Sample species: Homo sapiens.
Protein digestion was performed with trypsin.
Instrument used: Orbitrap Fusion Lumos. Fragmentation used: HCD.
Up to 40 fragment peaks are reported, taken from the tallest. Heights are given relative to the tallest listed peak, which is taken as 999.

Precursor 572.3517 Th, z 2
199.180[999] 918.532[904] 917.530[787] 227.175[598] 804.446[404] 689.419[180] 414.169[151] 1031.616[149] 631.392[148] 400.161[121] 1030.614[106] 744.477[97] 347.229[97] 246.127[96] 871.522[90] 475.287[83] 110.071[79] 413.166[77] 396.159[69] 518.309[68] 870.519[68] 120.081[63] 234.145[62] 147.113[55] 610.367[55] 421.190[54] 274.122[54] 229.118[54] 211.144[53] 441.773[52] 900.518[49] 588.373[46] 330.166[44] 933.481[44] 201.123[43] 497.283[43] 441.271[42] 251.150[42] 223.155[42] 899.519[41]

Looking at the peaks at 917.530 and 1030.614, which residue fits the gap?
The interval measures 113.084 and matches leucine or isoleucine (L/I), residue mass 113.084.

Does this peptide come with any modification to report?
No, none.

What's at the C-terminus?
Lysine (K)

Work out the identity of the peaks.
y1 = 147.113, a2 = 199.180, int(LS) = 201.123, b2 = 227.175, int(LD) = 229.118, y2 = 234.145, int(LDT) = 330.166, y3 = 347.229, y4 = 475.287, y5 = 588.373, y6 = 689.419, y7 = 804.446, y8-H2O = 899.519, y8 = 917.530, y8 iso1 = 918.532, y9 = 1030.614

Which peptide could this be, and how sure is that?
1. LLLDTLQLSK [confident]

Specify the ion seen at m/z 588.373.
The peak at m/z 588.373 is the ion y5, which here means the last 5 residues (LQLSK), charge 1+.

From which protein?
Phosphatidylinositol 3,4,5-trisphosphate 5-phosphatase 2 (INPPL1, O15357), residues 1249 to 1258.

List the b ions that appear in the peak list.
b2.

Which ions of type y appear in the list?
y1, y2, y3, y4, y5, y6, y7, y8 and y9.